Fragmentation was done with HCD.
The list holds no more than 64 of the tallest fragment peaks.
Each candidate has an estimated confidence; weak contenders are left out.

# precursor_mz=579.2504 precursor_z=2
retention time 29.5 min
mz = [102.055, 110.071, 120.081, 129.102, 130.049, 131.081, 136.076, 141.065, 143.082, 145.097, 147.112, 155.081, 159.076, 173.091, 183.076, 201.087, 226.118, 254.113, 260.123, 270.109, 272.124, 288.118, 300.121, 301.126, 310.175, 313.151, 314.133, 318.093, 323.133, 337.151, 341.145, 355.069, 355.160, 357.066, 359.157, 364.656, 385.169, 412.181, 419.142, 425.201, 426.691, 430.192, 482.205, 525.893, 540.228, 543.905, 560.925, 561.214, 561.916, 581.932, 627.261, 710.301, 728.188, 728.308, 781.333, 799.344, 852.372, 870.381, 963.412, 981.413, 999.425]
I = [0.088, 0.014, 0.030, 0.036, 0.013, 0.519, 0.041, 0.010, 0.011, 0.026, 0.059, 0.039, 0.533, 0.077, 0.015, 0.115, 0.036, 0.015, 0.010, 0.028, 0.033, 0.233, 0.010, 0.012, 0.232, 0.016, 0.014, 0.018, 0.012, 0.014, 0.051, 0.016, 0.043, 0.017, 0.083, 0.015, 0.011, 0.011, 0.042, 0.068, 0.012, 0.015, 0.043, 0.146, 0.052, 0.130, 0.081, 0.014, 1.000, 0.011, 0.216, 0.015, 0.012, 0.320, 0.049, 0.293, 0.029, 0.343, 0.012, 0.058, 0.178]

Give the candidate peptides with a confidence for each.
SAEAATSDDYK
Assignment confidence: very strong, 99%

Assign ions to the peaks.
immonium E (102.06), y1-H2O (129.10), a2 (131.08), immonium Y (136.08), b2-H2O (141.07), internal AA (143.08), internal AT-CO (145.10), y1 (147.11), internal AT-H2O (155.08), b2 (159.08), internal AT (173.09), internal AE-H2O (183.08), internal AE (201.09), internal AEA-H2O (254.11), a3 (260.12), b3-H2O (270.11), internal AEA (272.12), b3 (288.12), y2 (310.18), y5^2 (314.13), internal SDD (318.09), b4-H2O (341.15), b4 (359.16), y6^2 (364.66), b5-H2O (412.18), internal TSDD (419.14), y3 (425.20), y8-H2O^2 (426.69), b5 (430.19), y4 (540.23), y5 (627.26), y6-H2O (710.30), y6 (728.31), y7-H2O (781.33), y7 (799.34), y8-H2O (852.37), y8 (870.38), y9-H2O (981.41), y9 (999.43)

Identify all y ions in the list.
y1, y2, y3, y4, y5, y6, y7, y8 and y9.

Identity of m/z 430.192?
The signal at m/z 430.192 corresponds to b5, namely the first 5 residues (SAEAA), charge 1+.

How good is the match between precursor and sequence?
Expected m/z 579.2515; deviation -1.9 ppm.

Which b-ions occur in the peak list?
b2, b3, b4 and b5.